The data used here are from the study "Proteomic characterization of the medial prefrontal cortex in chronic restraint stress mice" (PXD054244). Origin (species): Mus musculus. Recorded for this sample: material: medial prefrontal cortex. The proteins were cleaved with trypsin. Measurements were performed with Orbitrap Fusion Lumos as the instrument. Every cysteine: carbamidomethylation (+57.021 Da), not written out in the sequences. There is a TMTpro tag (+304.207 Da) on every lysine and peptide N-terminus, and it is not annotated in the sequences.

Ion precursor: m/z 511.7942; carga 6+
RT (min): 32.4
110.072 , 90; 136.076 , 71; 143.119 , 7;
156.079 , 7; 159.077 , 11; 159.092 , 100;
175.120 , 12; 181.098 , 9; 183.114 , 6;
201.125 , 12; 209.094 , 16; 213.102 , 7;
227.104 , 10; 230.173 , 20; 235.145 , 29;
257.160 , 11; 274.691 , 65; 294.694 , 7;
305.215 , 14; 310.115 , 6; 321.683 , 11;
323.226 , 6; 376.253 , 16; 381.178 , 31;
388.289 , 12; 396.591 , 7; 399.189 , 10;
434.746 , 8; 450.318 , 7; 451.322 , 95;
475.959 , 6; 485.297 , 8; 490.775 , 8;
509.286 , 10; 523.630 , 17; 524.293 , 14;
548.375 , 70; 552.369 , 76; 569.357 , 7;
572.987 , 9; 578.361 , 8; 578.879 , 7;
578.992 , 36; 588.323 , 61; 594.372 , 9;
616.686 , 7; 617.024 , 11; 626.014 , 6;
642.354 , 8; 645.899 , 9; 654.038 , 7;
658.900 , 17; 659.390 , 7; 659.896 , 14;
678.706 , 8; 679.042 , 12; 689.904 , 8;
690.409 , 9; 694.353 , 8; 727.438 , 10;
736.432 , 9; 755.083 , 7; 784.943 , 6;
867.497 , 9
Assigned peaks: 451.322 y1 +K | 548.375 y2 +P | 274.691 y2++ | 376.253 b1 +A | 257.160 b2++ +H | 642.354 b3 +E | 321.683 b3++ | 594.372 b5++ +LK | 396.591 b5+++ | 658.900 b6++ +E | 727.438 b7++ +H | 485.297 b7+++ | 159.077 internal-TG | 110.072 Imm-H | 159.092 Imm-W | 305.215 cleaved tag
Top candidate: AHELKEHNGHITGIDWAPK
Match confidence: fairly confident
Modified residues: only the fixed ones
Measured neutral mass: 3064.722 Da
Residues the ladder does not order: L4-K5, N8-A17